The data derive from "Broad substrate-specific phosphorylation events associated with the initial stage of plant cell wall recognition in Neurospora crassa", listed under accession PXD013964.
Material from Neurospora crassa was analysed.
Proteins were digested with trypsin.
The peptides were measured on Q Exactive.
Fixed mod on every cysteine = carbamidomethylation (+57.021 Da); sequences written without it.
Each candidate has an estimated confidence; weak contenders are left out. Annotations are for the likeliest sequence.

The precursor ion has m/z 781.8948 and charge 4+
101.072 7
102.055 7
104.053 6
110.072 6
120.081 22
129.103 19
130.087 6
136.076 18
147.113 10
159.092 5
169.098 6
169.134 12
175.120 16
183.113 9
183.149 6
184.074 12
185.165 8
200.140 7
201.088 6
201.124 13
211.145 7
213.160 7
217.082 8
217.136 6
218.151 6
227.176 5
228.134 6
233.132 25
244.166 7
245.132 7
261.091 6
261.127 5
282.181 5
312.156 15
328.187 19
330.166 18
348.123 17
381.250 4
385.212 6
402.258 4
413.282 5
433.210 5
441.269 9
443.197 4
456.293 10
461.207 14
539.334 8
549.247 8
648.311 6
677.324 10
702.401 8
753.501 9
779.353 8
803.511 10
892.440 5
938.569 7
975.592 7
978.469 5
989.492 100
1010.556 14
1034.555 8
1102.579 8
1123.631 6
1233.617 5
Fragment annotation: y1 +K (147.113), y7 (803.511), y7^2 (402.258), y9 +TA (975.592), y23^2 (1102.579), b3 +LRD (385.212), b5 +EY (677.324), b8 +PFG (978.469), y1-H2O (129.103), y1-NH3 (130.087), b5-H2O^2 (330.166), E immonium (102.055), F immonium (120.081), Y immonium (136.076)
Peptide matches:
* LRDEYPFGASSDAALAEAEGVTAPAIVLYK, tentative, 60%